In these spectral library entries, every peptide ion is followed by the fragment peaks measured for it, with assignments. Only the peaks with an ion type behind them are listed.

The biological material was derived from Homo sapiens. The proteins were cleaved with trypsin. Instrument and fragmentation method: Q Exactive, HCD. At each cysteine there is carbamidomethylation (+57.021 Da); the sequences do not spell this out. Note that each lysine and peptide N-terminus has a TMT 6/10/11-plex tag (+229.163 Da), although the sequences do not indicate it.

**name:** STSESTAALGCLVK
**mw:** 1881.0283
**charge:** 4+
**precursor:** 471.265
102.0553:16 imm. E
133.0430:24 imm. C(cam)
143.0814:4 internal AA
145.0971:2 internal TA-CO
157.1334:8 internal AL-CO
171.1126:3 internal LG
173.0920:5 internal TA
185.1284:6 internal AL
190.0643:2 internal GC-CO
218.0593:8 internal GC
230.1700:26 cleaved tag
244.1288:5 internal TAA
317.2020:6 b1
331.1432:7 internal LGC
359.2489:3 y1-NH3
376.2753:100 y1
390.2543:2 a2
400.2387:4 b2-H2O
418.2494:10 b2
475.3438:51 y2
477.2866:4 a3
487.2709:13 b3-H2O
505.2815:15 b3
588.4277:11 y3
606.3290:7 a4
634.3239:19 b4
703.3450:8 b5-H2O
721.3553:5 b5
748.4584:2 y4
804.3931:7 b6-H2O
805.4802:6 y5
822.4036:3 b6
893.4404:4 b7
964.4771:6 b8
Estimated confidence: confident, 99%

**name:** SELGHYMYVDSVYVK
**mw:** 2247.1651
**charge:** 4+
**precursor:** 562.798
104.0532:1 imm. M
110.0715:26 imm. H
136.0756:100 imm. Y
185.0557:1 internal DS-H2O
203.0662:2 internal DS
230.1700:26 cleaved tag
235.1439:16 internal YV-CO
263.1383:3 internal YV
267.1160:5 internal YM-CO
295.1107:5 internal YM
359.2489:2 y1-NH3
376.2753:64 y1
377.2078:71 b5²⁺
378.1688:1 internal YVD
458.7394:56 b6²⁺
475.3436:33 y2
524.2598:26 b7²⁺
559.3287:4 b3
605.7912:10 b8²⁺
616.3500:20 b4
638.4069:20 y3
655.3237:1 b9²⁺
712.8384:4 b10²⁺
725.4132:4 a5
747.3497:2 b11-H2O²⁺
747.8512:2 b11-H2O²⁺ M+1
753.4083:16 b5
916.4709:3 b6
1047.5144:2 b7
Estimated confidence: confident, 99%

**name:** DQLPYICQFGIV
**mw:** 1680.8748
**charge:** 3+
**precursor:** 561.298
101.0713:13 imm. Q
118.0864:44 y1
120.0809:69 imm. F
133.0430:36 imm. C(cam)
136.0756:11 imm. Y
143.1178:18 internal GI-CO
171.1125:6 internal GI
205.0975:4 internal FG
230.1700:15 cleaved tag
231.1701:8 y2
233.1283:18 internal PY-CO
248.1391:3 internal QF-CO
261.1231:16 internal PY
274.1217:8 internal IC
276.1343:4 internal QF
289.0961:34 internal CQ
333.1559:6 internal QFG
345.1969:30 b1
374.2062:5 internal LPY
402.1789:5 internal ICQ
436.1645:5 internal CQF
445.2602:18 a2
473.2553:97 b2
534.2390:4 internal PYIC
558.3442:27 a3
586.3392:100 b3
662.2956:4 internal PYICQ
683.3909:12 b4
818.4591:14 a5
846.4549:64 b5
931.5432:7 a6
959.5393:18 b6
Estimated confidence: confident, 99%

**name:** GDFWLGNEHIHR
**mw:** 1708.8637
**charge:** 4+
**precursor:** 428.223
102.0553:2 imm. E
110.0715:31 imm. H
112.0871:3 imm. R-NH3
120.0809:27 imm. F
157.1082:2 y1-H2O
158.0923:4 y1-NH3
159.0915:100 imm. W
171.1126:3 internal LG
172.0714:7 internal GN
175.1188:37 y1
223.1550:4 internal HI-CO
230.1700:4 cleaved tag
249.0978:6 internal EH-H2O
251.1498:6 internal HI
267.1082:4 internal EH
281.6636:8 y4²⁺
287.1913:5 b1
294.1670:3 y2-H2O
295.1510:5 y2-NH3
312.1774:24 y2
337.1796:4 y5-H2O²⁺
402.2179:84 b2
414.1981:2 internal LGNE
423.2032:2 y7-NH3²⁺
425.2612:18 y3
431.7170:11 y7²⁺
438.1728:5 internal GNEH
488.2579:2 y8²⁺
521.2917:17 a3
549.2864:30 b3
562.3201:12 y4
691.3577:4 y5
707.3704:6 a4
735.3652:5 b4
862.4268:4 y7
Estimated confidence: confident, 99%